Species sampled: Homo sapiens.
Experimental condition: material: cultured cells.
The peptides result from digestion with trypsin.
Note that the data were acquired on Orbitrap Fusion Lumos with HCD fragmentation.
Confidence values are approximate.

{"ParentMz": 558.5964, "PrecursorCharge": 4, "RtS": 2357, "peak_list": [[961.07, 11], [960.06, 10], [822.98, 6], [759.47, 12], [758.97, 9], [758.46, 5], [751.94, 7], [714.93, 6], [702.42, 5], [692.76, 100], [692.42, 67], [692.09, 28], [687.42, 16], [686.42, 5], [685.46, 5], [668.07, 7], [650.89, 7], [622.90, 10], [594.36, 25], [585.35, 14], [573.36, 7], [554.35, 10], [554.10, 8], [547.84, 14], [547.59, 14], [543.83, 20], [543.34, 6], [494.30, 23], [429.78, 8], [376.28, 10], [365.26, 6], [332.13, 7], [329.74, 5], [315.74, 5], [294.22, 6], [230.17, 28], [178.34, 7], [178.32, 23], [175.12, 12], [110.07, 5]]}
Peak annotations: y1+ 175.12, y8++ 573.36, y9++ 622.90, y10++ 687.42, y11++ 751.94, y13++ 822.98, b1++ 294.22, b2++ 329.74, b3++ 365.26, b4++ 429.78, b5++ 494.30, b6++ 543.83, b7++ 594.36, b8++ 650.89, b9++ 714.93, b13+++ 686.42, y4-NH3+ 685.46, b7-H2O++ 585.35, prec-H2O++++ 554.10, prec-NH3++++ 554.35, tag ion 230.17
Putative IDs:
1) [TMT6plex]-K[TMT6plex]AAEEVTLQTGIK[TMT6plex]R, 0.99
Chemical formula: C90[13C]12H178N23[15N]3O28
Calculated mass: 2230.3618 Da
Precursor error: -2.4 ppm
Intensity explained: 40%
Bonds covered: 10 of 13
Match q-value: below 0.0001
Neutral mass: 2230.356 Da
Stretches of unproven order: T10-K13